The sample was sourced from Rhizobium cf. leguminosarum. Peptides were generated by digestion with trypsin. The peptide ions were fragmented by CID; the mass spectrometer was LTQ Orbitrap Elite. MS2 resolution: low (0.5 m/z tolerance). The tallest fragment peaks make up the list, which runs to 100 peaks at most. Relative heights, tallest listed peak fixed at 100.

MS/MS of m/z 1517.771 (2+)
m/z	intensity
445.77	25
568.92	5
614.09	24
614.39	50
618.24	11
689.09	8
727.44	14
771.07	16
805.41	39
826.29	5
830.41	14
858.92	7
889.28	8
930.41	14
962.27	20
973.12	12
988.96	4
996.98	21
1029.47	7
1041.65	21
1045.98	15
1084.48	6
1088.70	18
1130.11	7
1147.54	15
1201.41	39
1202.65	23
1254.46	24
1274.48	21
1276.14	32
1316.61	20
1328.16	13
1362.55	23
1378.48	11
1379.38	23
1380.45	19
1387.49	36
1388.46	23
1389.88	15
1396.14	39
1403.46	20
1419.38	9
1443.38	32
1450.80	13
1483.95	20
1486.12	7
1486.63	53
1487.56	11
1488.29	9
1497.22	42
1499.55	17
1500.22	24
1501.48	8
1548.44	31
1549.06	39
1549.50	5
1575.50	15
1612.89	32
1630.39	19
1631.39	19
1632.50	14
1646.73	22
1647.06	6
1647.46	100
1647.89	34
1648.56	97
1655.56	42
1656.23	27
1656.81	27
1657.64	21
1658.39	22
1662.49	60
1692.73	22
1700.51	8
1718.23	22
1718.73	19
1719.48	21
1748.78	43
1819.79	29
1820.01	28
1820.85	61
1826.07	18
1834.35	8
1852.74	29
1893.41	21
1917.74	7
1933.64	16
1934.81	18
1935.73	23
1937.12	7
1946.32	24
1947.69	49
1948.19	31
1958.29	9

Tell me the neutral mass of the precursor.
(m/z − 1.00728) × 2 = 3033.527 Da.

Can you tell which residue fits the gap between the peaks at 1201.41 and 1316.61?
Delta = 115.20; match: aspartate (D) (residue mass 115.03).

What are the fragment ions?
614.39 -> y5+ | 727.44 -> y6+ | 826.29 -> y7+ | 1201.41 -> y10+ | 1316.61 -> y11+ | 1387.49 -> y12+ | 1486.63 -> y13+ | 1656.81 -> y15+ | 1819.79 -> y16+ | 1396.14 -> y25++ | 930.41 -> b8+ | 1029.47 -> b9+ | 1378.48 -> b12+ | 1548.44 -> b14+ | 1647.46 -> b15+ | 1718.73 -> b16+ | 1917.74 -> y17-NH3+ | 1700.51 -> b16-H2O+ | 1388.46 -> y12+ isotope | 1487.56 -> y13+ isotope | 1657.64 -> y15+ isotope

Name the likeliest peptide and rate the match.
DEEAPIFQVADYGLVADLFDVLPELQK
Conf.: confident, 99%

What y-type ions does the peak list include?
y5, y6, y7, y10, y11, y12, y13, y15, y16 and y25.

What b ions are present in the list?
b8, b9, b12, b14, b15 and b16.

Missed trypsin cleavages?
No missed cleavages.